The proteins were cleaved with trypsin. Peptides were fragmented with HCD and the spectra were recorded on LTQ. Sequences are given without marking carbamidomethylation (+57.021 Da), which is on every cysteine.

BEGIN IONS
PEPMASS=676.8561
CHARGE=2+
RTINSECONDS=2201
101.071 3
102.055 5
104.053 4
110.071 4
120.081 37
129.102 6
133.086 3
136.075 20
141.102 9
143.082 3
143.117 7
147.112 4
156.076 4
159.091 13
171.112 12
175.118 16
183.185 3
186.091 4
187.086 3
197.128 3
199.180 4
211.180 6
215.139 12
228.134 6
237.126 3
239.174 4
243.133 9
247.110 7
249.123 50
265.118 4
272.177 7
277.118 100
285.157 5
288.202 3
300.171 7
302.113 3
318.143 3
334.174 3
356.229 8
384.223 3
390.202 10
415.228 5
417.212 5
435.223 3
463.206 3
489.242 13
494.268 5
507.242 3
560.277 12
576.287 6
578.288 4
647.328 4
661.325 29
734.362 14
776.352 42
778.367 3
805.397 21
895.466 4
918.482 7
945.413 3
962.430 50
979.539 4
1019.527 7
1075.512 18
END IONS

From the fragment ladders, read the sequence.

The 2+ precursor ion, m/z 676.8561, has neutral mass 1351.698 Da.

Start at 19.018 (water plus a proton) and follow the y series from the C-terminus:
y1 175.118: +156.100 = R
y3 463.206: +288.088 = a gap consistent with C(+57.02) + Q
y4 576.287: +113.081 = L/I
y5 647.328: +71.041 = A
y6 734.362: +87.034 = S
y7 805.397: +71.035 = A
y8 918.482: +113.085 = L/I
y9 1019.527: +101.045 = T
Subtract the last y ion from the whole peptide (MH+): 333.18 = residues not identified by this step

b-ion series, N-terminus onward, starting at 1.007 (a proton):
b2 171.112: +170.105 = a gap consistent with A + V, or G + L/I
b3 334.174: +163.062 = Y
b4 435.223: +101.049 = T

These steps get as far as [170.105 Da]YTLASAL[288.088 Da]R, leaving the gaps open. Leu and Ile weigh the same, so both are written L.

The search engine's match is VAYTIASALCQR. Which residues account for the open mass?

170.105 Da is VA, whose residues add up to 170.106.
288.088 Da is C[+57.0215]Q, whose residues add up to 288.089.
The whole peptide comes to 1351.692 Da, against 1351.698 measured.

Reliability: 99%
Identified fragments: {"y(7)": 805.40, "immonium Y": 136.08, "y(1)": 175.12, "y(6)": 734.36, "b(2)": 171.11, "a(2)": 143.12, "y(8)": 918.48, "y(9)": 1019.53, "y(4)": 576.29, "b(4)-H2O": 417.21, "y(5)": 647.33, "immonium Q": 101.07, "b(4)": 435.22, "y(3)": 463.21, "b(3)": 334.17}
Looks chimeric with: FEIWDTAGQER (2+), giving b(2) 277.12, b(3) 390.20, y(4) 489.24, y(5) 560.28, y(6) 661.33, y(7) 776.35, y(8) 962.43, y(9) 1075.51